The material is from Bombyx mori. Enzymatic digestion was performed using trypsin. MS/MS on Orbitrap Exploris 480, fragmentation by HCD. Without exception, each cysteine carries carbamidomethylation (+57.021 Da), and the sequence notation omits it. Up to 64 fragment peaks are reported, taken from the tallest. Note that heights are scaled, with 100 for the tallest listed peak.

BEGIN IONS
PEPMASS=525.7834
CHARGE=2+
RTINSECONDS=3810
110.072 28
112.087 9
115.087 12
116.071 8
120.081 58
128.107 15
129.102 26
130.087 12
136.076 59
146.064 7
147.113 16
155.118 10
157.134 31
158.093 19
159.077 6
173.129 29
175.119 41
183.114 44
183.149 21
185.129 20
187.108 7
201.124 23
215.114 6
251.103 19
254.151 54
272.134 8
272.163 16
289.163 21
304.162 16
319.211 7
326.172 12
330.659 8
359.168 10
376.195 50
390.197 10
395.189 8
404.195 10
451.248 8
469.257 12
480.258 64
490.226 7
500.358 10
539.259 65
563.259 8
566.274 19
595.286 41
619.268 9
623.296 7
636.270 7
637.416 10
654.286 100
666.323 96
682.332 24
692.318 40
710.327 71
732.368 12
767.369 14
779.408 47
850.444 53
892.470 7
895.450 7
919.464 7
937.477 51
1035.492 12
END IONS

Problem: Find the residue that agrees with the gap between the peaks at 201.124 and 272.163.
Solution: The peaks are 71.039 apart, matching alanine (A) with residue mass 71.037.

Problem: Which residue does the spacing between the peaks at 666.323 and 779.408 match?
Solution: Taking the difference yields 113.085, in agreement with leucine or isoleucine (L/I), residue mass 113.084.

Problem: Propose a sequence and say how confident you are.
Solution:
  LSALADGTFR, 99%

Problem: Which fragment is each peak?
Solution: Imm-R-NH3 (112.087), Imm-F (120.081), internal-AL-CO (157.134), y1-NH3 (158.093), internal-SA (159.077), a2 (173.129), y1 (175.119), b2-H2O (183.114), internal-AL (185.129), b2 (201.124), b3-H2O (254.151), b3 (272.163), y4 (480.258), y5 (595.286), y6 (666.323), y7 (779.408), y8 (850.444), y9-H2O (919.464), y9 (937.477)